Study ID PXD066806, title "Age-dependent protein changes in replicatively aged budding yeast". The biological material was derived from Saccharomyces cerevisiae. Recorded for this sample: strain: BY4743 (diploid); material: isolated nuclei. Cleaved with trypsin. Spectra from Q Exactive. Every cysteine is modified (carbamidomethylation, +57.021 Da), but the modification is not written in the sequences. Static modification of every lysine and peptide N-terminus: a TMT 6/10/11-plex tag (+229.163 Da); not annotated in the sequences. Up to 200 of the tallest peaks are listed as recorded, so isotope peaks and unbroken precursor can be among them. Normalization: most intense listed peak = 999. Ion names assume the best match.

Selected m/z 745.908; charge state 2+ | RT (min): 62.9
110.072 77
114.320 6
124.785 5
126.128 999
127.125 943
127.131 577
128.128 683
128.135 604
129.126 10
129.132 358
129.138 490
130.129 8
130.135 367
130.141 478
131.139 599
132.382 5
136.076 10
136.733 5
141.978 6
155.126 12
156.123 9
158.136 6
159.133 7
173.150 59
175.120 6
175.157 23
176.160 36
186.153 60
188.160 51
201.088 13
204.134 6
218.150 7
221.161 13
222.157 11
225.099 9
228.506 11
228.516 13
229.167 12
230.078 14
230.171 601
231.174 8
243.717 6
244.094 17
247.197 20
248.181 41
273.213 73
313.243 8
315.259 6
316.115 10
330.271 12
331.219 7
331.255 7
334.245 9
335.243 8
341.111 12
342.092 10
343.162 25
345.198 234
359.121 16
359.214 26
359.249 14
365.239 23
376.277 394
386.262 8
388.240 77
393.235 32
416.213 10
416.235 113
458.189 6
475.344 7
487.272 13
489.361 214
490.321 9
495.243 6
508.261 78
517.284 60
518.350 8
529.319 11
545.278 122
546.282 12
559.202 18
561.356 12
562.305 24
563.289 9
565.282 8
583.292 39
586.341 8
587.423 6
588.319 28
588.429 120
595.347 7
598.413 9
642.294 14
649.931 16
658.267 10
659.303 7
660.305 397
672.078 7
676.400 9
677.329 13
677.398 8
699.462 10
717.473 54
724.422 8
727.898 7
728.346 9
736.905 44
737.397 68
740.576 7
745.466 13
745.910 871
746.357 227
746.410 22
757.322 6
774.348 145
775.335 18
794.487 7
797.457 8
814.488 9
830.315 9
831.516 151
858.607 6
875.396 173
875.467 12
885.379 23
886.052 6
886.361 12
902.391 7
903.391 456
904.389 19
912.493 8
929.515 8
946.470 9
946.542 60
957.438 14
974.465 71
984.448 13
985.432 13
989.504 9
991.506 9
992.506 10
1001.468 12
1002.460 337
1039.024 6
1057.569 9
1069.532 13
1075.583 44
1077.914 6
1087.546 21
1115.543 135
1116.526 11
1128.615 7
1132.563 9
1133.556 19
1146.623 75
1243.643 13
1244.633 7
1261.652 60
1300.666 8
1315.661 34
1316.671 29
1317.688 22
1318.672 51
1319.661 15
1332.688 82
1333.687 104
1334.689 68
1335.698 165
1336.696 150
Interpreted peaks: 376.277 y1, 489.361 y2, 588.429 y3, 717.473 y4, 831.516 y5, 946.542 y6, 1075.583 y7, 1146.623 y8, 345.198 b1, 416.235 b2, 545.278 b3, 660.305 b4, 774.348 b5, 903.391 b6, 1002.460 b7, 1115.543 b8, 359.249 y1-NH3, 699.462 y4-H2O, 814.488 y5-NH3, 929.515 y6-NH3, 1057.569 y7-H2O, 1128.615 y8-H2O, 642.294 b4-H2O, 757.322 b5-NH3, 885.379 b6-H2O, 886.361 b6-NH3, 984.448 b7-H2O, 985.432 b7-NH3, 388.240 a2, 517.284 a3, 746.357 a5, 875.396 a6, 974.465 a7, 1087.546 a8, 736.905 p-H2O^2, 737.397 p-NH3^2, 745.910 p^2, 201.088 int AE, 230.078 int DN, 244.094 int NE, 316.115 int AED, 341.111 int EDN-H2O, 343.162 int NEV, 359.121 int EDN, 458.189 int DNEV, 230.171 whole tag, 126.128 reporter, 127.125 reporter, 127.131 reporter, 128.128 reporter, 128.135 reporter, 129.126 reporter, 129.132 reporter, 129.138 reporter, 130.129 reporter, 130.135 reporter, 130.141 reporter, 131.139 reporter, 231.174 whole tag isotope, 546.282 b3 isotope, 746.410 p^2 isotope, 904.389 b6 isotope
Best match: DAEDNEVIK - 0.99
From protein: Eukaryotic peptide chain release factor subunit 1 (SUP45, P12385) | Protein positions: 332-340 | Protein's organism: Saccharomyces cerevisiae | Neutral mass: 1489.801 Da